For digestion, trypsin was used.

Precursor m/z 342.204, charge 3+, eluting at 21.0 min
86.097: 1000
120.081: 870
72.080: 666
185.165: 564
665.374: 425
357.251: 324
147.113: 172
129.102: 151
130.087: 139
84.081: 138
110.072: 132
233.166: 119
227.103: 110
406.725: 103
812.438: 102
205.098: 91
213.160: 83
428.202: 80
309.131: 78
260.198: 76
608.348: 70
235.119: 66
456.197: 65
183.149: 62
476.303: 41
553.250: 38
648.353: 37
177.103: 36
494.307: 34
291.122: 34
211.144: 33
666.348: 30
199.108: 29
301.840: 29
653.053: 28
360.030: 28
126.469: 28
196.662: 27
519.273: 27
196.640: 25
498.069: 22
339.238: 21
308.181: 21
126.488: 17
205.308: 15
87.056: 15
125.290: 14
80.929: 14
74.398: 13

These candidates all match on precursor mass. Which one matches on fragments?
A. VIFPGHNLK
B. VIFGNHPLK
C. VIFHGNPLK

B; VIFGNHPLK. For the b and y ions, the match counts are 6 for A, 9 for B and 7 for C.

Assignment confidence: 99%
Interpreted peaks: y1 at 147.113, y2 at 260.198, y3 at 357.251, y4 at 494.307, y5 at 608.348, y6 at 665.374, y7 at 812.438, y7++ at 406.725, b2 at 213.160, y1-H2O at 129.102, y1-NH3 at 130.087, y3-H2O at 339.238, y6-NH3 at 648.353, a2 at 185.165, internal FG-CO at 177.103, internal PL-CO at 183.149, internal FG at 205.098, internal PL at 211.144, internal HP at 235.119, internal GNH at 309.131, internal FGNH at 456.197, imm(V) at 72.080, imm(K-NH3) at 84.081, imm(L/I) at 86.097, imm(N) at 87.056, imm(H) at 110.072, imm(F) at 120.081